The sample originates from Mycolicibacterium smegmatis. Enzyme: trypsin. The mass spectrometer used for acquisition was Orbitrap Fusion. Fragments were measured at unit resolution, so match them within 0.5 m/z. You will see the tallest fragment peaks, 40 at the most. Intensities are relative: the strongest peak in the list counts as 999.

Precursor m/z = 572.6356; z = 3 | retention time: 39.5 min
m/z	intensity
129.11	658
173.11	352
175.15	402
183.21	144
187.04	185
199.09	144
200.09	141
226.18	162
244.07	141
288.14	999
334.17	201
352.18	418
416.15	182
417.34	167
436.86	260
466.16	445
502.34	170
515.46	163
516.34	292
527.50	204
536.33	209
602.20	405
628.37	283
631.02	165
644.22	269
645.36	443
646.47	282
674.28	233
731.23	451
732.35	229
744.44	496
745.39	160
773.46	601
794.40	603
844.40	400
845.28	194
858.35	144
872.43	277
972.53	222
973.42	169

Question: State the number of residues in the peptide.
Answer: Number of residues: 14.

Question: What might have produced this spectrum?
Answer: NDRTDEIKVEVLER
Match confidence: 99%

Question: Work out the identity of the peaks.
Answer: {"y1": 175.15, "b4(2+)": 244.07, "y7(2+)": 436.86, "y4": 516.34, "b9-H2O(2+)": 527.50, "b9(2+)": 536.33, "b5": 602.20, "y5-NH3": 628.37, "y5": 645.36, "b6": 731.23, "b6 isotope": 732.35, "y6": 744.44, "y6 isotope": 745.39, "b7": 844.40, "b7 isotope": 845.28, "y7": 872.43, "b8": 972.53, "b8 isotope": 973.42}

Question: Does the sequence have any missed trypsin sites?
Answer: 2, namely after R3 and K8.

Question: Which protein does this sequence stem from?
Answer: Polyribonucleotide nucleotidyltransferase (pnp, A0QVQ5), residues 300 to 313.

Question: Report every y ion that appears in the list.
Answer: y1, y4, y5, y6 and y7.

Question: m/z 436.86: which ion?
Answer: m/z 436.86 = y7(2+); the last 7 residues (KVEVLER), charge 2+.